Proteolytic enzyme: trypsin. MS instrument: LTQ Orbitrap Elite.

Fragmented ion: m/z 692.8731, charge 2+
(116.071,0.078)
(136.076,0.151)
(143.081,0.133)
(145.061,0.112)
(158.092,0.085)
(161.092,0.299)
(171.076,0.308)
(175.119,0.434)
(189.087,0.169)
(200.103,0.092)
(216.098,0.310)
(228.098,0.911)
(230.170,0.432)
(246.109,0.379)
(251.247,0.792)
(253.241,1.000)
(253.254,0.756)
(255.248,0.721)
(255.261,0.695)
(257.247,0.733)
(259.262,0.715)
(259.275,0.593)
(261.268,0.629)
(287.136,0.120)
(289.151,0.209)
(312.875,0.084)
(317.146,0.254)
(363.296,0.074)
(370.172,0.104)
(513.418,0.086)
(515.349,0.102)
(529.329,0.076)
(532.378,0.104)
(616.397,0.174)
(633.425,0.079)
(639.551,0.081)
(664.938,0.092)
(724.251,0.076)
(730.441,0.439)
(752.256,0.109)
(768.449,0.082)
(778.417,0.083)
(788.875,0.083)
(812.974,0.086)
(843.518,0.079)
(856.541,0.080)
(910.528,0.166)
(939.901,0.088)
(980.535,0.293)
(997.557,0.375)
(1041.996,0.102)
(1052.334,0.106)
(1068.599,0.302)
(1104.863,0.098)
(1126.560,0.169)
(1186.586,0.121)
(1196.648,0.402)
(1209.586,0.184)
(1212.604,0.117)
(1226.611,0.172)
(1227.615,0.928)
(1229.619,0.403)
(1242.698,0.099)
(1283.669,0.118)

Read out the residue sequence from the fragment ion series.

The 2+ precursor ion, m/z 692.8731, has neutral mass 1383.732 Da.

Here is the y series, read from the C-terminus and starting from water plus a proton (19.018):
y1 175.119: +156.101 = R
y2 532.378: +357.259 = K(+229.16)
y3 633.425: +101.047 = T
y5 910.528: +277.103 = a gap that may be N + Y (this step gives no order)
y6 997.557: +87.029 = S
y7 1068.599: +71.042 = A
y? 1196.648: +128.049 = a gap that may be Q, or A + G (this step gives no order)
End of the y ladder to MH+: 188.09 = a gap that may be S + T (this step gives no order)

We read the b series from the N-terminus, starting from a proton (1.007):
b2 189.087: +188.080 = a gap that may be G + M, or S + T (this step gives no order)
b3 246.109: +57.022 = G
b4 317.146: +71.037 = A

These singly charged ions give only part of the sequence: <188.080>GAAS<277.103>TK[+229.1629]R.

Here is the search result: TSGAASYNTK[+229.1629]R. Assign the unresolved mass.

TS accounts for the 188.080 gap (calc. 188.080).
YN accounts for the 277.103 gap (calc. 277.106).
Peptide mass: 1383.731 Da (calculated).

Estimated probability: 0.99
Matched peaks: 175.119 -> y1, 532.378 -> y2, 633.425 -> y3, 910.528 -> y5, 997.557 -> y6, 1068.599 -> y7, 1196.648 -> y9, 189.087 -> b2, 246.109 -> b3, 317.146 -> b4, 158.092 -> y1-NH3, 515.349 -> y2-NH3, 616.397 -> y3-NH3, 730.441 -> y4-NH3, 980.535 -> y6-NH3, 171.076 -> b2-H2O, 228.098 -> b3-H2O, 370.172 -> b5-H2O, 161.092 -> a2, 289.151 -> a4, 200.103 -> internal GAA, 216.098 -> internal SGA, 287.136 -> internal SGAA, 136.076 -> imm Y, 230.170 -> cleaved tag